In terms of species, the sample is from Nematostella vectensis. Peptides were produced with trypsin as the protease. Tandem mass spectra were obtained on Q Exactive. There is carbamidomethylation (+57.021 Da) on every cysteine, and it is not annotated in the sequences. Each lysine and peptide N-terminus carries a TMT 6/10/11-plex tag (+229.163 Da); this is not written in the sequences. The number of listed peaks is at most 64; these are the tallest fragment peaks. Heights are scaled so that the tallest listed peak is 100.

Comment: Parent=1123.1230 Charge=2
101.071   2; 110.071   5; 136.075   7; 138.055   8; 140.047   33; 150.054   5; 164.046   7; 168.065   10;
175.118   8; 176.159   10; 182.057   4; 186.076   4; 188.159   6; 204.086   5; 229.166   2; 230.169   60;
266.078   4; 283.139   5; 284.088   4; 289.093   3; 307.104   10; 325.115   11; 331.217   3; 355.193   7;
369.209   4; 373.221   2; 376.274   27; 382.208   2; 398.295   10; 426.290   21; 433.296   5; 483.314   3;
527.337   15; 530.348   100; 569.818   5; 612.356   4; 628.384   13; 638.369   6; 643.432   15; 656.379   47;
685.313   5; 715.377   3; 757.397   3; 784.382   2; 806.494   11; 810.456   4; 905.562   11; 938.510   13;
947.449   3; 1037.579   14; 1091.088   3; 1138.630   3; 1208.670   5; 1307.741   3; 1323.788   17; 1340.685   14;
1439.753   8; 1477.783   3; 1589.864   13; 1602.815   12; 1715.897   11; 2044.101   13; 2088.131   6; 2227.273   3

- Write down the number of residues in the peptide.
  Number of residues: 17.

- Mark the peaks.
  101.071 → immonium Q
136.075 → immonium Y
230.169 → intact tag
283.139 → int. PGQ
376.274 → y1
382.208 → int. PGQV
398.295 → a2
426.290 → b2
433.296 → y2
527.337 → b3
530.348 → y3
628.384 → a4
638.369 → b4-18
643.432 → y4
656.379 → b4
806.494 → y5
810.456 → b6
905.562 → y6
938.510 → b7
1037.579 → b8
1138.630 → b9
1208.670 → y9
1307.741 → y10
1340.685 → b11
1439.753 → b12
1589.864 → y13
1602.815 → b13
1715.897 → b14

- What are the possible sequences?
  PVTEPGQVTSDVYLPGK, 0.99

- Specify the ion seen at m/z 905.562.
  m/z 905.562 is assigned as y6, that is, the last 6 residues (VYLPGK), charge 1+.

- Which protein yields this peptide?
  Glucosidase II subunit alpha (NEMVEDRAFT_v1g238696, A7RJ81), residues 697 to 713.

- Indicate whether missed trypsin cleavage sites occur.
  Missed sites: 0.

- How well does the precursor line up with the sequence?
  The computed m/z is 1123.1276; the error is therefore -4.1 ppm.